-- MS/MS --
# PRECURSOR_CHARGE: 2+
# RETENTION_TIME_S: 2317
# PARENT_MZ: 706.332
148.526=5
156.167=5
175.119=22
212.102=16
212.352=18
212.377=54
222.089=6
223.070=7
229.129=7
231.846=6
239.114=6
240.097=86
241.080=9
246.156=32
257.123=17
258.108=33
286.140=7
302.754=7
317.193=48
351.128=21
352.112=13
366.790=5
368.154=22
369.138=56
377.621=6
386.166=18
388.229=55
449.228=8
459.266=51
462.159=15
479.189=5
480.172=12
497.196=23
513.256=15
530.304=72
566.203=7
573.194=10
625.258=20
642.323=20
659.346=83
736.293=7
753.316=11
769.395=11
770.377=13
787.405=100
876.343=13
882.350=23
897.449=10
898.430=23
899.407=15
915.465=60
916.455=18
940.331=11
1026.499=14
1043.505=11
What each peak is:
m/z 175.119: y1 +R
m/z 246.156: y2 +A
m/z 317.193: y3 +A
m/z 388.229: y4 +A
m/z 459.266: y5 +A
m/z 530.304: y6 +A
m/z 659.346: y7 +E
m/z 787.405: y8 +Q
m/z 915.465: y9 +Q
m/z 240.097: b2 +(-17.03)-QQ
m/z 369.138: b3 +E
m/z 497.196: b4 +Q
m/z 625.258: b5 +Q
m/z 753.316: b6 +Q
m/z 882.350: b7 +E
m/z 229.129: y2-NH3
m/z 642.323: y7-NH3
m/z 769.395: y8-H2O
m/z 770.377: y8-NH3
m/z 897.449: y9-H2O
m/z 898.430: y9-NH3
m/z 449.228: y9-H2O 2+
m/z 1026.499: y10-NH3
m/z 513.256: y10-H2O 2+
m/z 222.089: b2-H2O
m/z 223.070: b2-NH3
m/z 351.128: b3-H2O
m/z 352.112: b3-NH3
m/z 479.189: b4-H2O
m/z 480.172: b4-NH3
m/z 736.293: b6-NH3
m/z 212.102: a2
m/z 257.123: QQ internal
m/z 258.108: QE internal
m/z 368.154: QEQ-H2O internal
m/z 386.166: QEQ internal
Interpretation: (-17.03)-QQEQQQEAAAAAR [0.99]
Mods: cyclisation to pyroglutamate on the N-terminus; Monoisotopic mass: 1410.6488 Da; Protein: GrpE protein homolog (CHLRE_14g632000v5, A0A2K3CYR7); Location: 600-612; Organism: Chlamydomonas reinhardtii; Neutral mass: 1410.649 Da; Stretches of unproven order: Q1-Q2

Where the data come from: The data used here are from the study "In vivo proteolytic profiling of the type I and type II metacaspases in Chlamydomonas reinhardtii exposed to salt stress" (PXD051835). Source organism: Chlamydomonas reinhardtii. The study maps in vivo protease substrates of the two metacaspases (type I and type II) of the green alga Chlamydomonas reinhardtii under standard conditions and salt stress. Wild type and each metacaspase mutant were differentially labelled at protein N-termini, mixed 1:1, and N-terminal peptides enriched, giving four mixed samples (two mutants by two conditions). Sample conditions: material: cells; extract: N-terminal peptides enriched by strong cation exchange; mix: wild type (light label) and metacaspase mutant (heavy label). The peptides result from digestion with trypsin. Acquisition details: instrument Q Exactive HF, fragmentation HCD.